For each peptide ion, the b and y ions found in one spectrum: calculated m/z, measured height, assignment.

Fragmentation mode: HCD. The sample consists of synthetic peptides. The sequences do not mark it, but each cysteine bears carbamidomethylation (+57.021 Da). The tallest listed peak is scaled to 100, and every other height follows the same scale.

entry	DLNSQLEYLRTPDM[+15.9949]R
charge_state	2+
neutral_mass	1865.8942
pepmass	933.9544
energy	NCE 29
Peak m/z;intensity;label
322.154;100.0;y2
1545.754;77.2;b13
876.441;38.1;y14^2+
175.119;9.3;y1
635.282;6.5;y5
1430.727;4.9;b12
800.378;4.6;b7
1333.675;4.5;b11
343.161;4.3;b3
671.336;4.3;b6
1232.627;4.1;b10
558.252;2.3;b5
229.118;2.2;b2
1067.530;1.5;y8
430.193;1.3;b4

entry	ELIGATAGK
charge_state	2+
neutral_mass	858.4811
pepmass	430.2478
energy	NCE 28
Peak m/z;intensity;label
504.278;100.0;y6
617.362;41.3;y7
243.134;17.1;b2
309.184;16.8;y7^2+
376.219;15.0;y4
447.256;9.9;y5
204.134;8.3;y2
275.171;7.5;y3
147.113;1.8;y1
730.446;1.2;y8
356.218;0.7;b3
365.727;0.4;y8^2+
413.239;0.1;b4
224.132;0.1;y5^2+

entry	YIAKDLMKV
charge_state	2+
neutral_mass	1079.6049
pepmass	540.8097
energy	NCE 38
Peak m/z;intensity;label
804.465;100.0;y7
246.181;87.8;y2
277.155;66.3;b2
704.398;40.3;b6
591.314;32.7;b5
605.333;30.9;y5
118.086;28.0;y1
733.428;25.2;y6
377.222;21.4;y3
490.306;19.6;y4

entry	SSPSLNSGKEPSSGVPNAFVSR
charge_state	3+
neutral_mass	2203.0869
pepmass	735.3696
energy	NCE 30
Peak m/z;intensity;label
790.421;100.0;y7
395.714;47.8;y7^2+
1217.627;9.3;y12
693.368;9.3;y6
866.934;8.9;y17^2+
579.325;7.5;y5
1015.519;7.1;y20^2+
966.992;6.7;y19^2+
923.476;5.8;y18^2+
946.510;5.1;y9
508.288;4.9;y4
987.474;4.1;b10
361.219;4.1;y3
809.913;4.1;y16^2+
609.317;3.9;y12^2+
175.071;3.5;b2
766.397;3.4;y15^2+
658.310;3.3;b14^2+
1414.681;3.3;b15
1315.612;3.2;b14
1033.542;3.0;y10
262.151;2.6;y2
858.432;2.5;b9
889.489;2.4;y8
359.156;2.3;b4
707.844;2.2;b15^2+
586.283;2.1;b6
175.119;2.0;y1
1120.575;1.9;y11
1346.670;1.7;y13
730.337;1.7;b8
542.767;1.6;b11^2+
472.240;1.6;b5
445.248;1.3;y8^2+
673.315;1.3;b7
272.124;1.2;b3
971.979;1.0;b20^2+
737.886;0.9;y14^2+
1171.559;0.6;b12
1084.527;0.6;b11

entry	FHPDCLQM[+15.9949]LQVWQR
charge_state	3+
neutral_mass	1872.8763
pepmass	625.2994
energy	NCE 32
Peak m/z;intensity;label
716.384;100.0;y5
588.325;95.7;y4
489.257;80.3;y3
285.135;78.7;b2
829.468;60.2;y6
523.215;41.6;b8^2+
898.388;37.6;b7
657.245;34.7;b5
770.329;29.5;b6
976.503;24.7;y7
449.697;24.2;b7^2+
175.119;23.2;y1
1045.423;21.3;b8
303.178;18.9;y2
245.132;17.3;y3^2+
385.668;15.0;b6^2+
1158.507;8.4;b9
795.382;5.9;y12^2+
579.757;5.0;b9^2+
1104.562;4.6;y8
497.214;4.2;b4
329.126;3.9;b5^2+
1286.566;3.2;b10
643.786;2.5;b10^2+
488.755;1.4;y7^2+

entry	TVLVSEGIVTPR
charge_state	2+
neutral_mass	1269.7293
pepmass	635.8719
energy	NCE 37
Peak m/z;intensity;label
858.468;100.0;y8
201.123;96.4;b2
642.393;43.7;y6
957.536;41.2;y9
1070.620;34.8;y10
314.207;32.9;b3
272.172;16.0;y2
771.436;15.8;y7
472.288;15.4;y4
175.119;13.5;y1
373.219;13.0;y3
585.372;5.6;y5
413.276;1.8;b4
686.372;1.2;b7

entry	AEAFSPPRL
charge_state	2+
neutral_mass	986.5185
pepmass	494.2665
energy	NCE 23
Peak m/z;intensity;label
569.341;100.0;y5
787.446;91.2;y7
482.309;78.0;y4
201.087;68.5;b2
716.409;59.7;y6
272.124;52.9;b3
419.193;13.5;b4
506.225;12.1;b5
394.227;7.9;y7^2+
132.102;7.3;y1
285.174;6.4;y5^2+
288.203;5.2;y2
358.708;3.8;y6^2+
428.719;3.5;b8^2+
458.748;2.9;y8^2+
241.658;2.2;y4^2+
856.431;1.8;b8
916.489;1.7;y8

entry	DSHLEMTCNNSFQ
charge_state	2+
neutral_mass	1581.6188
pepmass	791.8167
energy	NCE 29
Peak m/z;intensity;label
147.076;100.0;y1
294.145;34.4;y2
582.252;26.2;b5
340.125;13.4;b3
814.340;13.1;b7
453.209;10.9;b4
1202.457;8.7;b10
1289.489;6.1;b11
601.732;4.8;b10^2+
974.371;4.7;b8
381.177;4.2;y3
495.220;3.6;y4